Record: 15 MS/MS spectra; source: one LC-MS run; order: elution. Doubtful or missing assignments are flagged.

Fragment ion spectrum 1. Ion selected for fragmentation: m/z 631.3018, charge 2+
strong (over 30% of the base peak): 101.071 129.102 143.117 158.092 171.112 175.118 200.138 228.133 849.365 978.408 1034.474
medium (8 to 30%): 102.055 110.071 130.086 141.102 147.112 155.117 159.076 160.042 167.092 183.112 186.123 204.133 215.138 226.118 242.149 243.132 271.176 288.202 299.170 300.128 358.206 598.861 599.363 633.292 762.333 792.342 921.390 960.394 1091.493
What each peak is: 175.118 is y1; 633.292 is y5; 762.333 is y6; 849.365 is y7; 978.408 is y8; 1091.493 is y9; 171.112 is b2; 158.092 is y1-NH3; 960.394 is y8-H2O; 143.117 is a2; 102.055 is E immonium
Best match: AVIESENSAE(cam)R
Conf.: leaning

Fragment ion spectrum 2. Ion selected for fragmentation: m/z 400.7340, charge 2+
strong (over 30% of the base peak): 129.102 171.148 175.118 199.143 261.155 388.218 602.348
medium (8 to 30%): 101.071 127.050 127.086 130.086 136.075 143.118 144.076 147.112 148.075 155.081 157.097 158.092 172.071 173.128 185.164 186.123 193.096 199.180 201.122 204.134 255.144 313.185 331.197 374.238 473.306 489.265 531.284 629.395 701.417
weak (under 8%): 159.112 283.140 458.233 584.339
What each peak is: 147.112 is y1; 204.134 is y2; 261.155 is y3; 374.238 is y4; 473.306 is y5; 629.395 is y7; 172.071 is b2; 129.102 is y1-H2O; 130.086 is y1-NH3; 186.123 is y2-H2O; 144.076 is a2; 313.185 is internal GGVV
Best match: (cam)-GGGVVLGGK
Conf.: leaning

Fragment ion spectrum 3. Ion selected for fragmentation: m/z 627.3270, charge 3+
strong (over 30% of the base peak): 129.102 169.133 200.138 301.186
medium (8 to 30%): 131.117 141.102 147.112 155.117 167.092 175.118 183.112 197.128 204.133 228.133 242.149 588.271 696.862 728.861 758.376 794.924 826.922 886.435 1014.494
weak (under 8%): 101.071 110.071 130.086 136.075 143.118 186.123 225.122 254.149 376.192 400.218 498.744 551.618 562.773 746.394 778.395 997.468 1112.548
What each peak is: 147.112 is y1; 204.133 is y2; 301.186 is y3; 1112.548 is y9; 728.861 is y13²⁺; 778.395 is y14²⁺; 826.922 is y15²⁺; 551.618 is y15³⁺; 228.133 is b2; 129.102 is y1-H2O; 130.086 is y1-NH3; 186.123 is y2-H2O; 696.862 is y13-CH4SO²⁺; 746.394 is y14-CH4SO²⁺; 794.924 is y15-CH4SO²⁺; 200.138 is a2; 169.133 is internal PV-CO; 197.128 is internal PV; 254.149 is internal PVG; 110.071 is H immonium
Best match: NIPVGSTVH(cam)NVEM(ox)KPGK
Conf.: doubtful

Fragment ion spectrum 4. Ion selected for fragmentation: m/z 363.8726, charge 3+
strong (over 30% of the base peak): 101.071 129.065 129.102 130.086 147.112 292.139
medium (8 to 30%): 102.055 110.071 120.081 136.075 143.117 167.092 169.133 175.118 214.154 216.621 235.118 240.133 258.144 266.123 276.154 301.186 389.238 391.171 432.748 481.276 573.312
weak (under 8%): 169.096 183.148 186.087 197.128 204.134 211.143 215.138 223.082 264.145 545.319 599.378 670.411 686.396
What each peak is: 147.112 is y1; 276.154 is y2; 389.238 is y3; 599.378 is y5; 670.411 is y6; 432.748 is y7²⁺; 481.276 is y8²⁺; 129.065 is b2; 129.102 is y1-H2O; 130.086 is y1-NH3; 258.144 is y2-H2O; 101.071 is a2; 169.096 is internal AP; 183.148 is internal PL-CO; 211.143 is internal PL; 264.145 is internal PH(cam)-CO; 266.123 is internal H(cam)A; 292.139 is internal PH(cam); 573.312 is internal PH(cam)APL; 686.396 is internal PH(cam)APLI; 102.055 is E immonium; 110.071 is H immonium
Best match: GAPH(cam)APLIEK
Conf.: leaning

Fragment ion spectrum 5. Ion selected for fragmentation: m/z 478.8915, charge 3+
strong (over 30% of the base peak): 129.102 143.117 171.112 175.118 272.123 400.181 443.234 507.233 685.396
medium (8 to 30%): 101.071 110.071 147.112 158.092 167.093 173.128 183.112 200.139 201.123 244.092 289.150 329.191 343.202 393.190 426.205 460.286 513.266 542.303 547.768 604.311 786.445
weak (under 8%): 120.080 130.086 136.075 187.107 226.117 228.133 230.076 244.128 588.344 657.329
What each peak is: 175.118 is y1; 393.190 is y3; 507.233 is y4; 272.123 is b2; 400.181 is b3; 513.266 is b4; 158.092 is y1-NH3; 329.191 is y3-CH4SO; 443.234 is y4-CH4SO; 542.303 is y5-CH4SO; 657.329 is y6-CH4SO; 129.102 is a1; 244.128 is a2; 101.071 is Q immonium
Best match: (cam)-VDQLSNDVNAM(ox)R
Conf.: leaning

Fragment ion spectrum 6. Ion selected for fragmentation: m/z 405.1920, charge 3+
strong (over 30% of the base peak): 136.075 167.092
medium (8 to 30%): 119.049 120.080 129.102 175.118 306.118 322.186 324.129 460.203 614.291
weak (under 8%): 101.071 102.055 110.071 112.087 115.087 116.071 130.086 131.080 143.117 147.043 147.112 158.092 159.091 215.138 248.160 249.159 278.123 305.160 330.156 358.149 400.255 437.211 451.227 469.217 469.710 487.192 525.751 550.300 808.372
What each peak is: 175.118 is y1; 322.186 is y2; 451.227 is y3; 614.291 is y4; 808.372 is y5; 525.751 is y7²⁺; 158.092 is y1-NH3; 305.160 is y2-NH3; 460.203 is y6-H2O²⁺; 249.159 is a2; 306.118 is internal EH(cam)-H2O; 324.129 is internal EH(cam); 330.156 is internal H(cam)Y-CO; 358.149 is internal H(cam)Y; 437.211 is internal LEH(cam); 487.192 is internal EH(cam)Y; 102.055 is E immonium; 110.071 is H immonium; 112.087 is R-NH3 immonium; 120.080 is F immonium; 136.075 is Y immonium
Best match: YLEH(cam)YEFR
Conf.: leaning

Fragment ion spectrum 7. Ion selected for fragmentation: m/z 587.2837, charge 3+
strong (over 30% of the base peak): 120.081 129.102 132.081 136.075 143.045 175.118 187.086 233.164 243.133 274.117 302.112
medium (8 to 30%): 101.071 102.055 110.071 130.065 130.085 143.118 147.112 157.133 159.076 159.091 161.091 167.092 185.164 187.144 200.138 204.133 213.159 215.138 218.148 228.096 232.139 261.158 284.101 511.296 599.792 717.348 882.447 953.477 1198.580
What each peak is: 147.112 is y1; 218.148 is y2; 511.296 is y4; 882.447 is y7; 953.477 is y8; 1198.580 is y11; 599.792 is y11²⁺; 302.112 is b2; 129.102 is y1-H2O; 130.085 is y1-NH3; 200.138 is y2-H2O; 284.101 is b2-H2O; 274.117 is a2; 159.076 is internal SA; 233.164 is internal FL-CO; 261.158 is internal FL; 101.071 is Q immonium; 110.071 is H immonium; 120.081 is F immonium; 159.091 is W immonium
Best match: DWFLSSAADQQH(cam)VAK
Conf.: leaning

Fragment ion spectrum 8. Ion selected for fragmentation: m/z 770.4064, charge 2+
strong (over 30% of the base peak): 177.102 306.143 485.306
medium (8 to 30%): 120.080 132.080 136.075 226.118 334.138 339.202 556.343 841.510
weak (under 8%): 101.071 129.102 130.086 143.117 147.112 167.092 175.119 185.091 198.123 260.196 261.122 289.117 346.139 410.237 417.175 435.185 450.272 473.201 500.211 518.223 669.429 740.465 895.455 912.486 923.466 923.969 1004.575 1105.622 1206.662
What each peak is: 147.112 is y1; 260.196 is y2; 485.306 is y4; 556.343 is y5; 669.429 is y6; 740.465 is y7; 841.510 is y8; 1004.575 is y9; 1105.622 is y10; 1206.662 is y11; 334.138 is b2; 435.185 is b3; 129.102 is y1-H2O; 130.086 is y1-NH3; 417.175 is b3-H2O; 518.223 is b4-H2O; 177.102 is a1; 306.143 is a2; 198.123 is internal PQ-CO; 226.118 is internal PQ; 339.202 is internal PQL; 410.237 is internal LAPQ; 101.071 is Q immonium; 120.080 is F immonium; 136.075 is Y immonium
Best match: (cam)-FETTYTALAPQLK
Conf.: leaning
Could also be: FE(cam)TTYTALAPQLK (doubtful)

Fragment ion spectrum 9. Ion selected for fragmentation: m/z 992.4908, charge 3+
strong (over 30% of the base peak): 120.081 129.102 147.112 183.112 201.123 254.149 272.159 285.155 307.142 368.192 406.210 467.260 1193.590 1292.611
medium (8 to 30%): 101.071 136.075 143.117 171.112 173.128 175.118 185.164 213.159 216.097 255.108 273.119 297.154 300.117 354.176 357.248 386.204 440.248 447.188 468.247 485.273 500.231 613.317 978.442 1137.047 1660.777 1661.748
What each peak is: -
Best match: not identified

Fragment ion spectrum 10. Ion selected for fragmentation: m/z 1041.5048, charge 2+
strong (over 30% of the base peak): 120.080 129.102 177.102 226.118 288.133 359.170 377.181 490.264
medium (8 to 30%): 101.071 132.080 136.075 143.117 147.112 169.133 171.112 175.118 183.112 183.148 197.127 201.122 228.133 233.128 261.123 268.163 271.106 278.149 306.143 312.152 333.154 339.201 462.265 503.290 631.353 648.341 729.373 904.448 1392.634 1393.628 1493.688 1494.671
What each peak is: 147.112 is y1; 503.290 is y4; 631.353 is y5; 1392.634 is y12; 1493.688 is y13; 306.143 is b2; 377.181 is b3; 490.264 is b4; 129.102 is y1-H2O; 201.122 is y2-NH3; 288.133 is b2-H2O; 359.170 is b3-H2O; 177.102 is a1; 278.149 is a2; 462.265 is a4; 143.117 is internal VA-CO; 171.112 is internal VA; 101.071 is Q immonium; 120.080 is F immonium; 1393.628 is y12+i
Best match: (cam)-FTAIVTPTEGDFDQWVAK
Conf.: tentative

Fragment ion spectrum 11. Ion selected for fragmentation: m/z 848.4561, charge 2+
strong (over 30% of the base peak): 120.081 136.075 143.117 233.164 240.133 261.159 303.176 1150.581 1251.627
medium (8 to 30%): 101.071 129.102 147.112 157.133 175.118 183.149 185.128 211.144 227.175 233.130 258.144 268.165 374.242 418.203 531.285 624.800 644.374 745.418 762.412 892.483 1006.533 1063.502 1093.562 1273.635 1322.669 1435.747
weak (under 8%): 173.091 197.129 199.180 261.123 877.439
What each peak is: 147.112 is y1; 261.159 is y2; 374.242 is y3; 762.412 is y12²⁺; 173.091 is b2; 1322.669 is b11; 1435.747 is b12; 129.102 is y1-H2O; 268.165 is b3-H2O; 101.071 is Q immonium; 120.081 is F immonium; 136.075 is Y immonium
Best match: TAINQFE(cam)GYIKLNK
Conf.: doubtful
Could also be: TAINQFEGYIK(cam)LNK (doubtful)

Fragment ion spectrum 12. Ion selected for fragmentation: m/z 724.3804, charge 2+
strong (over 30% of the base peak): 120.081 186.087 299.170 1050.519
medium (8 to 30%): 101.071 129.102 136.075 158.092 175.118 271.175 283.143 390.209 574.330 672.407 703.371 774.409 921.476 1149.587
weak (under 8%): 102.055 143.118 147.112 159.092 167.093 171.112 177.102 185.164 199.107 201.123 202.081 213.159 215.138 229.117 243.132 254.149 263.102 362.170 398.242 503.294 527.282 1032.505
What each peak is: 175.118 is y1; 390.209 is y3; 503.294 is y4; 574.330 is y5; 703.371 is y6; 774.409 is y7; 921.476 is y8; 1050.519 is y9; 1149.587 is y10; 186.087 is b2; 299.170 is b3; 398.242 is b4; 527.282 is b5; 1032.505 is y9-H2O; 101.071 is a1; 158.092 is a2; 271.175 is a3; 143.118 is internal GI-CO; 171.112 is internal GI; 185.164 is internal IV-CO; 201.123 is internal LS; 213.159 is internal IV; 229.117 is internal VE; 102.055 is E immonium; 120.081 is F immonium
Best match: (cam)-AGIVEFAEALSQR
Conf.: leaning

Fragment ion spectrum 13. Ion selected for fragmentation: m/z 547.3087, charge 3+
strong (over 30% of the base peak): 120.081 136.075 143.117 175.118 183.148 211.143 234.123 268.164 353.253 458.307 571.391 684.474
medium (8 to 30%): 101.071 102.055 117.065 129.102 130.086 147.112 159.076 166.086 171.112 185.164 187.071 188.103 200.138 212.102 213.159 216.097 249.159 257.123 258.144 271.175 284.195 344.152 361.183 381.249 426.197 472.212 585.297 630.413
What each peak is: 175.118 is y1; 458.307 is y4; 571.391 is y5; 684.474 is y6; 216.097 is b2; 344.152 is b3; 472.212 is b4; 585.297 is b5; 271.175 is y2-NH3; 117.065 is a1; 188.103 is a2; 284.195 is internal LLG; 101.071 is Q immonium; 102.055 is E immonium
Best match: (cam)-SAQQLNEQLLGLLR
Conf.: leaning

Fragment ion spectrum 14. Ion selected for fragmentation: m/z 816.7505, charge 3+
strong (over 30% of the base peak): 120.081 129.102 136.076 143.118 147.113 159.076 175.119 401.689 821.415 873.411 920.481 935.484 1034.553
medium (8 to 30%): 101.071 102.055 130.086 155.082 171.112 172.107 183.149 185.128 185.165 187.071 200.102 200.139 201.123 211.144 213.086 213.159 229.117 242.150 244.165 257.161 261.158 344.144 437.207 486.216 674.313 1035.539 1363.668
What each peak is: 147.113 is y1; 261.158 is y4²⁺; 821.415 is y6; 920.481 is y7; 1363.668 is y12; 200.102 is b2; 873.411 is b9; 129.102 is y1-H2O; 130.086 is y1-NH3; 101.071 is a1; 172.107 is a2; 242.150 is internal AAV; 102.055 is E immonium; 120.081 is F immonium
Best match: QAPDFTAAAVLGSGEIVE(cam)NFNLK
Conf.: doubtful

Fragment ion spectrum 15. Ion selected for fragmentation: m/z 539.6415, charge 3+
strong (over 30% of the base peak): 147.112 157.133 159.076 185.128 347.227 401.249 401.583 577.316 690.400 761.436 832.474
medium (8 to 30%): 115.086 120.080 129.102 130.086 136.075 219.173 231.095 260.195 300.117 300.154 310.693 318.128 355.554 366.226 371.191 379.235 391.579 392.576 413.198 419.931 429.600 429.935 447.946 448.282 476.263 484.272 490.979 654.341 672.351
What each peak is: 147.112 is y1; 260.195 is y2; 347.227 is y3; 577.316 is y5; 690.400 is y6; 761.436 is y7; 832.474 is y8; 185.128 is b2; 484.272 is b4; 672.351 is b6; 129.102 is y1-H2O; 130.086 is y1-NH3; 654.341 is b6-H2O; 157.133 is a2; 231.095 is internal TE; 300.117 is internal TES-H2O; 300.154 is internal LE(cam); 318.128 is internal TES; 371.191 is internal ALE(cam)
Best match: LALE(cam)STLAAITESLK
Conf.: leaning
Could also be: (cam)-LALESTLAAITESLK (doubtful)

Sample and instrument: The peptides result from digestion with trypsin. The spectra come from Q Exactive HF, and fragmentation was by HCD.